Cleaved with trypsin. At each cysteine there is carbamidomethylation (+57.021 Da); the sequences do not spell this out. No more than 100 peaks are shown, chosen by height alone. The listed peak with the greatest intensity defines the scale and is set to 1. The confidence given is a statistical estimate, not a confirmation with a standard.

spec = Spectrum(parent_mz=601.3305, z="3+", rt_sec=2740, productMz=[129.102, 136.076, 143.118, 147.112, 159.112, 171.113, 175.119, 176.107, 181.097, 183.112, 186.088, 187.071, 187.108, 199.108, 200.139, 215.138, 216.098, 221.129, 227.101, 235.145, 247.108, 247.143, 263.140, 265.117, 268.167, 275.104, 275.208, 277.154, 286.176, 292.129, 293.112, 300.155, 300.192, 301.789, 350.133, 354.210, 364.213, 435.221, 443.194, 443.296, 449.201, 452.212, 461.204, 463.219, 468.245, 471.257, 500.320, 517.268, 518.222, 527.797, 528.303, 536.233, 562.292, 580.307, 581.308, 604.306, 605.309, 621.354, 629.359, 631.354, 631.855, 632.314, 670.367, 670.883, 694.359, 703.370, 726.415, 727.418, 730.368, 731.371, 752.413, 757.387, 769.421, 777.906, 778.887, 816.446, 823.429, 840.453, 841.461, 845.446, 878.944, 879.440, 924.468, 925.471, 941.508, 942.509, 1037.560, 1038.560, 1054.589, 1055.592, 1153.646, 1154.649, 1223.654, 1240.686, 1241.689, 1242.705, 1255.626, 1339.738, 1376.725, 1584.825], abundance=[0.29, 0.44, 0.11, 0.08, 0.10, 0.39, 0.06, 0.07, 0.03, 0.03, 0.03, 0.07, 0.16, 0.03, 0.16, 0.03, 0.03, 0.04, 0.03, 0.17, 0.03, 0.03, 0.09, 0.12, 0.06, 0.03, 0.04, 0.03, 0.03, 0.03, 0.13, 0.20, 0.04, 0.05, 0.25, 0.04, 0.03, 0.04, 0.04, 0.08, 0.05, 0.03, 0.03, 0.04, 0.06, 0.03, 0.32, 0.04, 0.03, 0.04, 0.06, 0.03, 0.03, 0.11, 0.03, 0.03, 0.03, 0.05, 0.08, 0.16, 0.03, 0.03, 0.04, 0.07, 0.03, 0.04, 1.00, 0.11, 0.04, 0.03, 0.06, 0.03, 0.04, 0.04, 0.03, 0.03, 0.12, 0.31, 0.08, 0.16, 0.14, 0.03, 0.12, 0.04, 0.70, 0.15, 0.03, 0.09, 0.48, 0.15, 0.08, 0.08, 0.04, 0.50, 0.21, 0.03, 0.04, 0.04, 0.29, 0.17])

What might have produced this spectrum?
LGEYVSVLTNPEGPAKK
P(correct): 0.99
Not ruled out: none close

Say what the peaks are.
129.102	y1-H2O
136.076	imm. Y
143.118	a2
147.112	y1
159.112	internal-VS-CO
171.113	b2
187.071	internal-GE
187.108	internal-VS
199.108	internal-PE-CO
200.139	internal-AK
215.138	internal-LT
216.098	internal-TN
227.101	internal-PE
235.145	internal-YV-CO
263.140	internal-YV
265.117	internal-EY-CO
268.167	internal-VSV-H2O
275.104	internal-EY-H2O
275.208	y2
286.176	internal-VSV
293.112	internal-EY
300.155	b3
300.192	internal-SVL
350.133	internal-GEY
354.210	internal-GPAK
435.221	a4
443.296	y4
449.201	internal-GEYV
452.212	internal-PEGPA
463.219	b4
471.257	y9^2+
500.320	y5
527.797	y10^2+
562.292	b5
580.307	internal-PEGPAK
581.308	internal-PEGPAK iso1
629.359	y6
726.415	y7
727.418	y7 iso1
730.368	b7-H2O
731.371	b7-H2O iso1
816.446	y15^2+
823.429	y8-NH3
840.453	y8
841.461	y8 iso1
924.468	y9-NH3
925.471	y9-NH3 iso1
941.508	y9
942.509	y9 iso1
1037.560	y10-NH3
1054.589	y10
1055.592	y10 iso1
1153.646	y11
1154.649	y11 iso1
1223.654	y12-NH3
1240.686	y12
1241.689	y12 iso1
1339.738	y13